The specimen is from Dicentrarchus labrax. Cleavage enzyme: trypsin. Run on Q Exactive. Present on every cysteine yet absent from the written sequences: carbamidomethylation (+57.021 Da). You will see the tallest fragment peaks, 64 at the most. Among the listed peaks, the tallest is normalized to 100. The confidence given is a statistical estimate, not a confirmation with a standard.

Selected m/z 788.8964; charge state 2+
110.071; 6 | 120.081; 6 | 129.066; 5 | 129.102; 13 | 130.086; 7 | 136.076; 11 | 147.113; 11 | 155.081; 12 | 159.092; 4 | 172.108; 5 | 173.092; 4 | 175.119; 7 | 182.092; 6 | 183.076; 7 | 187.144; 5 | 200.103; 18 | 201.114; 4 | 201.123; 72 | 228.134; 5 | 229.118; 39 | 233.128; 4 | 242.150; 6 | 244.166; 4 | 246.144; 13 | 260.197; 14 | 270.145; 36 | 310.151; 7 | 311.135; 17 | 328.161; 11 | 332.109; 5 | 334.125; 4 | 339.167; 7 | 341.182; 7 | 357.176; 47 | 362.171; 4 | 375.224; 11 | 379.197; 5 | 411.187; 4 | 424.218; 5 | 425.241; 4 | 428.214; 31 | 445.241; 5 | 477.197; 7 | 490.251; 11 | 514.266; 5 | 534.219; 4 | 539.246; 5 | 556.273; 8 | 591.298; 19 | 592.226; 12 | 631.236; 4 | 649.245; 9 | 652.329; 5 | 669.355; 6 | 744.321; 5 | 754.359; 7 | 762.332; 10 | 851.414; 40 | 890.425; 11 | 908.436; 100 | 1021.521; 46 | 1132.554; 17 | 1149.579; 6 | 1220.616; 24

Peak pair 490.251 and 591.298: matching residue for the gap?
A gap of 101.047 fits threonine (T), residue mass 101.048.

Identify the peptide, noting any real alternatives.
DLQAQLGPYTDDLK - confident

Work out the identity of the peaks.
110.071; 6 ? | 120.081; 6 ? | 129.066; 5 ? | 129.102; 13 y1-H2O | 130.086; 7 y1-NH3 | 136.076; 11 imm(Y) | 147.113; 11 y1 | 155.081; 12 internal GP | 159.092; 4 ? | 172.108; 5 internal QA-CO | 173.092; 4 ? | 175.119; 7 ? | 182.092; 6 ? | 183.076; 7 ? | 187.144; 5 ? | 200.103; 18 internal QA | 201.114; 4 ? | 201.123; 72 a2 | 228.134; 5 ? | 229.118; 39 b2 | 233.128; 4 ? | 242.150; 6 internal LQ | 244.166; 4 ? | 246.144; 13 ? | 260.197; 14 y2 | 270.145; 36 ? | 310.151; 7 ? | 311.135; 17 ? | 328.161; 11 internal QAQ | 332.109; 5 internal TDD | 334.125; 4 ? | 339.167; 7 b3-H2O | 341.182; 7 ? | 357.176; 47 b3 | 362.171; 4 internal PYT | 375.224; 11 y3 | 379.197; 5 ? | 411.187; 4 b4-NH3 | 424.218; 5 ? | 425.241; 4 ? | 428.214; 31 b4 | 445.241; 5 ? | 477.197; 7 internal PYTD | 490.251; 11 y4 | 514.266; 5 ? | 534.219; 4 ? | 539.246; 5 b5-NH3 | 556.273; 8 b5 | 591.298; 19 y5 | 592.226; 12 internal PYTDD | 631.236; 4 ? | 649.245; 9 ? | 652.329; 5 b6-NH3 | 669.355; 6 b6 | 744.321; 5 ? | 754.359; 7 y6 | 762.332; 10 ? | 851.414; 40 y7 | 890.425; 11 y8-H2O | 908.436; 100 y8 | 1021.521; 46 y9 | 1132.554; 17 y10-NH3 | 1149.579; 6 y10 | 1220.616; 24 y11

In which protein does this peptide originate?
Apolipoprotein A-IV (A0A8C4DD04), residues 204 to 217; the same sequence is also encoded elsewhere (other genes: 1).

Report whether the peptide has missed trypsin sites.
No site was missed.

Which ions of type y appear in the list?
y1, y2, y3, y4, y5, y6, y7, y8, y9, y10 and y11.